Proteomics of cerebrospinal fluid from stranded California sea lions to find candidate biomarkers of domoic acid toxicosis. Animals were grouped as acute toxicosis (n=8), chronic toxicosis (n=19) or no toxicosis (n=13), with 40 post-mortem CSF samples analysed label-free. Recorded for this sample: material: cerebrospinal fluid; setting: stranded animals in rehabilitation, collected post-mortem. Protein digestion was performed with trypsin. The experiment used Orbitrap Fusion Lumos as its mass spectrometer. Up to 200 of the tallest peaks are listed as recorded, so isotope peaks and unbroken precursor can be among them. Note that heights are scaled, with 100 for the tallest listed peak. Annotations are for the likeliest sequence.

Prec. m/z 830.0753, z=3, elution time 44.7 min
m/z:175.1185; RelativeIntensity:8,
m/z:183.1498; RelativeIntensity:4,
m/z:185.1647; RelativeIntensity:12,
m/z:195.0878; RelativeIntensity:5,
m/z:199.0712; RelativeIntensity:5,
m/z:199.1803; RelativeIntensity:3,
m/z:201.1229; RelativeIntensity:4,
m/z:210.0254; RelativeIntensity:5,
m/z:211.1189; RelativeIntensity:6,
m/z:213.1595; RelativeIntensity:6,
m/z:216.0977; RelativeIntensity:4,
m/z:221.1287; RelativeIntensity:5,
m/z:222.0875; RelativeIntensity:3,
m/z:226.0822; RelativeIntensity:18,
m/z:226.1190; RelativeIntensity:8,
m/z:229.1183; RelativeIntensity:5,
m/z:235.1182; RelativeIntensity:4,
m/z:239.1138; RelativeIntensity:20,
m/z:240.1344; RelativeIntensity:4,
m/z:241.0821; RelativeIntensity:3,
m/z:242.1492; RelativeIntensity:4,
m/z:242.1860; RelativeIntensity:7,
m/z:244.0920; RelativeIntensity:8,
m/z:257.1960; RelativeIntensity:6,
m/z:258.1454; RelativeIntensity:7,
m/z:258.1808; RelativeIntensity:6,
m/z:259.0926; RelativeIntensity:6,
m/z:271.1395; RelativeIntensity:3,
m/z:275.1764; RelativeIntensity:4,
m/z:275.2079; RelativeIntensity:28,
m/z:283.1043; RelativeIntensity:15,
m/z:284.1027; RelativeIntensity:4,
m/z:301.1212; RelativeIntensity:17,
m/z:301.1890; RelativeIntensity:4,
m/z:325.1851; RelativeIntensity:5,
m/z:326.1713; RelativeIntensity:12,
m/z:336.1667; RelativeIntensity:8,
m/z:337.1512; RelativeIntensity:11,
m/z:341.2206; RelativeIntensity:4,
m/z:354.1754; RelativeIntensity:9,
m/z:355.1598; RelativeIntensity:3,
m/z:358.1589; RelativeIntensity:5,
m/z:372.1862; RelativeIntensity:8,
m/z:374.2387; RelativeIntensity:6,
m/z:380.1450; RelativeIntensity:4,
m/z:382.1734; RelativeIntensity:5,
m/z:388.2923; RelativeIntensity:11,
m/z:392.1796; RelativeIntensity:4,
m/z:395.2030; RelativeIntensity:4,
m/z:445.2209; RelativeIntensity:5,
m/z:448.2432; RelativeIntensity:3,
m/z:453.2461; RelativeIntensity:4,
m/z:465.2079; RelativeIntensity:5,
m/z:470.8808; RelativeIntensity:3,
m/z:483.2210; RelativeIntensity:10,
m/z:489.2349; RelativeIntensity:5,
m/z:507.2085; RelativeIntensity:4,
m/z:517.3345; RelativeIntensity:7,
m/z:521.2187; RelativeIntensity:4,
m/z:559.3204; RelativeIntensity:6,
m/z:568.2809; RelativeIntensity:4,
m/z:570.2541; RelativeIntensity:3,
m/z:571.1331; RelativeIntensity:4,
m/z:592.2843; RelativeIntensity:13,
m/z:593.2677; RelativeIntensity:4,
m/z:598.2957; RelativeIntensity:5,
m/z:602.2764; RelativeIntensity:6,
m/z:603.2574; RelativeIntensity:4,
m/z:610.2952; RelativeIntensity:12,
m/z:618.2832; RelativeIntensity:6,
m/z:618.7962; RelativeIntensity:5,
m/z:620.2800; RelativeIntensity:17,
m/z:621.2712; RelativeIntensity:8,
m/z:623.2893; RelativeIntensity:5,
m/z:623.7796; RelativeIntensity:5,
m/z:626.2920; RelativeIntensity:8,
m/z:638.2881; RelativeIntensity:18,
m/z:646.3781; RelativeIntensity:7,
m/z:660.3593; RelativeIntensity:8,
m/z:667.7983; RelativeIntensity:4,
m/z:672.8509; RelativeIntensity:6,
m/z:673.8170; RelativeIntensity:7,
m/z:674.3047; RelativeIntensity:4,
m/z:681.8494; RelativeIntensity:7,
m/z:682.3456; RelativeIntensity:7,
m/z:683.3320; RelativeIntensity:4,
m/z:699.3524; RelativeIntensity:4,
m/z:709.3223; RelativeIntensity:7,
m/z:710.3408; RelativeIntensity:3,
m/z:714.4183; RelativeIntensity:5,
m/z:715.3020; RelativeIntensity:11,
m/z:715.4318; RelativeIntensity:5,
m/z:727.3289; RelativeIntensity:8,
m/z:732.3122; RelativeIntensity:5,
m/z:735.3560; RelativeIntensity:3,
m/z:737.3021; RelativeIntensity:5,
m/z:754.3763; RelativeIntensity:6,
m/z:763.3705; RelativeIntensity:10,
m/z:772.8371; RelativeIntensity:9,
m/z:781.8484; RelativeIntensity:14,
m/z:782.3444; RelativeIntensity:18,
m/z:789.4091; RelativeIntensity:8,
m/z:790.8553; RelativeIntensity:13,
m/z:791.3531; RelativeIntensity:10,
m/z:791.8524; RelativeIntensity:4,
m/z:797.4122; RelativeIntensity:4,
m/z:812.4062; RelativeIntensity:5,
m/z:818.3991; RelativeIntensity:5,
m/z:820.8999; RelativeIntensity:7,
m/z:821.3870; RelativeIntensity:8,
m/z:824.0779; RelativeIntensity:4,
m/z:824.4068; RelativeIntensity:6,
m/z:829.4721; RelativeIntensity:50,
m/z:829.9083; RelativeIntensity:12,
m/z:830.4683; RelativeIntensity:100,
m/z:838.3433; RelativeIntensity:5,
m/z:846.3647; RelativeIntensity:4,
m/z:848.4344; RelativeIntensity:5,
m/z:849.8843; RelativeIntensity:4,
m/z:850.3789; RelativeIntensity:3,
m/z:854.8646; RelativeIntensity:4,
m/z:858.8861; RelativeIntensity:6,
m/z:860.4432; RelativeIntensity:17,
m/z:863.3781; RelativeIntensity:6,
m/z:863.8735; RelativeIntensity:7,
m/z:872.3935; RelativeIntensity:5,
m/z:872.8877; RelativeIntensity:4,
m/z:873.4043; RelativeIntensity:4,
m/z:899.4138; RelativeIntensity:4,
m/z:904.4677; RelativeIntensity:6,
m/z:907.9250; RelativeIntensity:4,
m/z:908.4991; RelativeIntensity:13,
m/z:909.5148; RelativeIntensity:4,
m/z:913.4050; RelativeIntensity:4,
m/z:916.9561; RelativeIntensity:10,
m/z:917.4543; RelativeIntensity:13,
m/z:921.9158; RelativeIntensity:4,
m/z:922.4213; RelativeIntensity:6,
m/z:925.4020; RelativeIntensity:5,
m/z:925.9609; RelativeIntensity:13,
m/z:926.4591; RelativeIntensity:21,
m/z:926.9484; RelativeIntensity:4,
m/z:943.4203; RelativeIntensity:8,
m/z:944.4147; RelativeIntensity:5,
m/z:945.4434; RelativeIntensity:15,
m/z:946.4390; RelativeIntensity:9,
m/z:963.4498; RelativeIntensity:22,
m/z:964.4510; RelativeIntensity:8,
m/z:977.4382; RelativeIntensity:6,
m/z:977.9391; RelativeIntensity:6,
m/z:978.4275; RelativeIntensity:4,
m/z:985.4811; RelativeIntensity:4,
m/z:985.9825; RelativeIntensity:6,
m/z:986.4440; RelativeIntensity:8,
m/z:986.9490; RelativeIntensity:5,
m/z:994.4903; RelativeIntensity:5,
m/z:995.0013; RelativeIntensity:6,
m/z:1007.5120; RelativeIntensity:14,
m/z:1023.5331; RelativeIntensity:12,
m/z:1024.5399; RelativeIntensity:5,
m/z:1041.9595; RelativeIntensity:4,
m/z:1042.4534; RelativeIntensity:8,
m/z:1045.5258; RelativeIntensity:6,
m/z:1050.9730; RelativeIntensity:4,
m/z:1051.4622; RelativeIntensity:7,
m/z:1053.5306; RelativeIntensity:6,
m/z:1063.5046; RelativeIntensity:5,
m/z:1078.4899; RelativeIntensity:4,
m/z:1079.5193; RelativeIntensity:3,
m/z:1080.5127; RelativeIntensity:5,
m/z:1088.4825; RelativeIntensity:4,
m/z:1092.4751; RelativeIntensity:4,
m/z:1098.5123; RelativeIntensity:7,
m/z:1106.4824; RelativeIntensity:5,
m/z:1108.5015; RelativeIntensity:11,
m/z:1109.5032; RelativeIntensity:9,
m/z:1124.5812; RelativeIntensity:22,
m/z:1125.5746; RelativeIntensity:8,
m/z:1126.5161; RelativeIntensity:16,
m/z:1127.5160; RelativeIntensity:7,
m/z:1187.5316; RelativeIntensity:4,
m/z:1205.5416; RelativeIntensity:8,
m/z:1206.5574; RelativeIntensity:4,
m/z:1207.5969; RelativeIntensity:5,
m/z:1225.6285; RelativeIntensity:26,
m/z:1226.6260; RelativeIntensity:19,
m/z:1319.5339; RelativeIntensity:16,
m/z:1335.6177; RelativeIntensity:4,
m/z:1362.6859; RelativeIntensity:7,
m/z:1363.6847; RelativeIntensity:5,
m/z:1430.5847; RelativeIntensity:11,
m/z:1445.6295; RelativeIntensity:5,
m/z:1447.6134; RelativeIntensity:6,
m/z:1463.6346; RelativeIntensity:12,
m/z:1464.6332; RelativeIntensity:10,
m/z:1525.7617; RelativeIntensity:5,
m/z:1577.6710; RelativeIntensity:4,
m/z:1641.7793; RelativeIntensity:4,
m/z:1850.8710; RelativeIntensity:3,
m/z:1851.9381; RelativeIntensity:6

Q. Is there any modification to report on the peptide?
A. No.

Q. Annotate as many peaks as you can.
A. y2 +KK = 275.2079, y3 +I = 388.2923, y4 +E = 517.3345, y5 +E = 646.3781, y7 +YV = 908.4991, y8 +D = 1023.5331, y9 +T = 1124.5812, y10 +T = 1225.6285, y11 +H = 1362.6859, y11++ = 681.8494, y12 +Y = 1525.7617, y12++ = 763.3705, y13++ +D = 820.8999, y15++ +PI = 925.9609, y16++ +H = 994.4903, b2 +EN = 244.0920, b6 = 638.2881, b8 +PI = 848.4344, b9 +D = 963.4498, b10 +Y = 1126.5161, b14++ = 790.8553, b15++ +Y = 872.3935, b16++ +V = 921.9158, b17++ +E = 986.4440, y2-H2O = 257.1960, y2-NH3 = 258.1808, y11-H2O++ = 672.8509, y12-H2O++ = 754.3763, y15-H2O++ = 916.9561, y15-NH3++ = 917.4543, y16-H2O++ = 985.4811, y16-NH3++ = 985.9825, b2-H2O = 226.0822, b3-H2O = 283.1043, b4-H2O = 382.1734, b5-H2O = 483.2210, b6-H2O = 620.2800, b9-H2O = 945.4434, b10-H2O = 1108.5015, b11-H2O++ = 623.2893, b11-NH3++ = 623.7796, b12-H2O++ = 673.8170, b12-NH3++ = 674.3047, b14-H2O++ = 781.8484, b14-NH3++ = 782.3444, b15-H2O++ = 863.3781, b15-NH3++ = 863.8735, b16-NH3++ = 913.4050, b17-H2O++ = 977.4382, b18-H2O++ = 1041.9595, b18-NH3++ = 1042.4534, a2 = 216.0977, a6 = 610.2952, internal-VT = 201.1229, internal-TH-CO = 211.1189, internal-ID = 229.1183, internal-HP = 235.1182, internal-TH = 239.1138, internal-GVT-H2O = 240.1344, internal-EE-H2O = 241.0821, internal-IK = 242.1860, internal-GVT = 258.1454, internal-EE = 259.0926, internal-NGV = 271.1395, internal-PID = 326.1713, internal-THP = 336.1667, internal-VEE = 358.1589, internal-NGVT = 372.1862, internal-TDY = 380.1450, internal-IDY = 392.1796, internal-GVTH = 395.2030, internal-PIDY = 489.2349, internal-DYVE = 507.2085, internal-PIDYH = 626.2920, y11++ 13C = 682.3456, b14++ 13C = 791.3531, b14++ 13C2 = 791.8524, b15++ 13C = 872.8877, b16++ 13C = 922.4213, y15++ 13C = 926.4591, b9-H2O 13C = 946.4390, b9 13C = 964.4510, b17-H2O++ 13C = 977.9391, b17++ 13C = 986.9490, y8 13C = 1024.5399, b10-H2O 13C = 1109.5032, y9 13C = 1125.5746, b10 13C = 1127.5160, y10 13C = 1226.6260, y11 13C = 1363.6847

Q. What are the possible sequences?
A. ENGVTHPIDYHTTDYVEEIKK (prob. 99%)